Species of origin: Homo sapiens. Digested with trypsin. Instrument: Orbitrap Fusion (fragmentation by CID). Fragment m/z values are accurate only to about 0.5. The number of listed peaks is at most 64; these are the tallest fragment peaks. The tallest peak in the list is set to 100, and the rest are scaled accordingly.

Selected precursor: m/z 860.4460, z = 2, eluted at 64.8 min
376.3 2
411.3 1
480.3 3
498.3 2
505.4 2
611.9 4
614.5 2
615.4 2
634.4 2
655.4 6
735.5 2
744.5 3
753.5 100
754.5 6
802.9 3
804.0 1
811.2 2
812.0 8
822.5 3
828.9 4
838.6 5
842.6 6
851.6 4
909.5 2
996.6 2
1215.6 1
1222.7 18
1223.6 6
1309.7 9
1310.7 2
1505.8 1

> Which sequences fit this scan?
1) LTPVSPESSSTEEK(+229.16) - firm

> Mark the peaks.
376.3 (y1), 411.3 (b4), 480.3 (b5-H2O), 498.3 (b5), 505.4 (y2), 611.9 (y9++), 634.4 (y3), 655.4 (y10++), 735.5 (y4), 744.5 (y12-H2O++), 753.5 (y12++), 822.5 (y5), 851.6 (parent-H2O++), 909.5 (y6), 996.6 (y7), 1215.6 (b12), 1222.7 (y9), 1223.6 (y9 M+1), 1309.7 (y10), 1310.7 (y10 M+1), 1505.8 (y12)

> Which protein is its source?
Sequestosome-1 (SQSTM1, Q13501), residues 268 to 281.

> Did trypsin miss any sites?
Count: 0.

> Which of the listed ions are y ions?
y1, y2, y3, y4, y5, y6, y7, y9, y10 and y12.

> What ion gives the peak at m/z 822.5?
The m/z 822.5 peak is y5, meaning the last 5 residues (STEEK), charge 1+.